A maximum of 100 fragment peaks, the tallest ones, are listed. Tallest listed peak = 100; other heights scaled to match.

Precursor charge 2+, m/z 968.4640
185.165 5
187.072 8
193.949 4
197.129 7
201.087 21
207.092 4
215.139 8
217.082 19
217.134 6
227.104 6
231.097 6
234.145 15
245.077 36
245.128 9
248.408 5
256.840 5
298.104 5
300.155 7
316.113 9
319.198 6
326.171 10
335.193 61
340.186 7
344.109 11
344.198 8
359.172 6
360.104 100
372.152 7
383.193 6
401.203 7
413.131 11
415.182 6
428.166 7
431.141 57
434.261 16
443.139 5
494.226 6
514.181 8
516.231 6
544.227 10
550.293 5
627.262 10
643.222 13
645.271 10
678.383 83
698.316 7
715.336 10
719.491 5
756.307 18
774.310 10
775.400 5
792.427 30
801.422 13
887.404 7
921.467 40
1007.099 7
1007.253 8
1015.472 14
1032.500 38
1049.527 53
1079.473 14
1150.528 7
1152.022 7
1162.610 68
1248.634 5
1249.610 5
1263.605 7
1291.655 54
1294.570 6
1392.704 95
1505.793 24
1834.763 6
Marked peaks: y2 +SK (234.145), y3 +T (335.193), y4 +V (434.261), y6 +PF (678.383), y7 +N (792.427), y8 +E (921.467), y9 +Q (1049.527), y10 +I (1162.610), y11 +E (1291.655), y12 +T (1392.704), y13 +L (1505.793), b2 +DE (245.077), b3 +D (360.104), b4 +A (431.141), b5 +L (544.227), b6 +T (645.271), b7 +E (774.310), b8 +I (887.404), y7-NH3 (775.400), y9-NH3 (1032.500), b4-H2O (413.131), b6-H2O (627.262), b7-H2O (756.307), a2 (217.082), a5 (516.231), internal DA (187.072), internal LT-H2O (197.129), internal LT (215.139), internal PF-CO (217.134), internal TE (231.097), internal PF (245.128), internal EDA-H2O (298.104), internal DAL (300.155), internal EDA (316.113), internal PFV (344.198), internal NPF (359.172), internal QEN (372.152), internal DALT (401.203)
Leading candidate: DEDALTEIQENPFVTSK
Estimated probability: 0.99
Modified residues: none | Precursor error: +1.3 ppm | Matched intensity: 79% | Bonds covered: 13 of 16 | Protein match: Transcription initiation factor TFIID subunit 3 (TAF3, Q12297) | Residues: 240-256 | Protein's organism: Saccharomyces cerevisiae | Measured neutral mass: 1934.913 Da | Stretches of unproven order: D1-E2, P12-F13, S16-K17

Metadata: The sample was sourced from Saccharomyces cerevisiae. Conditions of this sample: material: affinity pull-down eluate. Digest: trypsin. Note that the instrument was Orbitrap Fusion Lumos. These are deconvoluted peaks, so an ion of higher charge, the precursor included, can appear at its 1+ m/z.